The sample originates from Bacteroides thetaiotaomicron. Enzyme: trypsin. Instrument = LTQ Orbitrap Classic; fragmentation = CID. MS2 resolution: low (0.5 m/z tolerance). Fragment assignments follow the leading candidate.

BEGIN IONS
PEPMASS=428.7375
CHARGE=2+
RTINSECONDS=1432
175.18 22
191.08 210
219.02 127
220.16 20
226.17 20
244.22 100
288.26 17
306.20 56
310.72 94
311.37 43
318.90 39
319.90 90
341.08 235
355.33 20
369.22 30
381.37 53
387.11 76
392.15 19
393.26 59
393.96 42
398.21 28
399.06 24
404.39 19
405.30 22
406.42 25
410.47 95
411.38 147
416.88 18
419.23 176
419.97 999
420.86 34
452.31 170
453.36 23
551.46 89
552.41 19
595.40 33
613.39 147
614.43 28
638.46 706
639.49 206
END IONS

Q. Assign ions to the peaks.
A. y2 at 244.22 | y3 at 381.37 | y4 at 452.31 | y5 at 551.46 | y6 at 638.46 | y6++ at 319.90 | y7++ at 393.26 | b3 at 306.20 | b4 at 405.30 | b6 at 613.39 | y2-H2O at 226.17 | y6-H2O++ at 310.72 | b6-H2O at 595.40 | a2 at 191.08 | parent-H2O++ at 419.97 | y4 13C at 453.36 | y5 13C at 552.41 | b6 13C at 614.43 | y6 13C at 639.49

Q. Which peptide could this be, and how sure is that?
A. AFSVAHPK, firm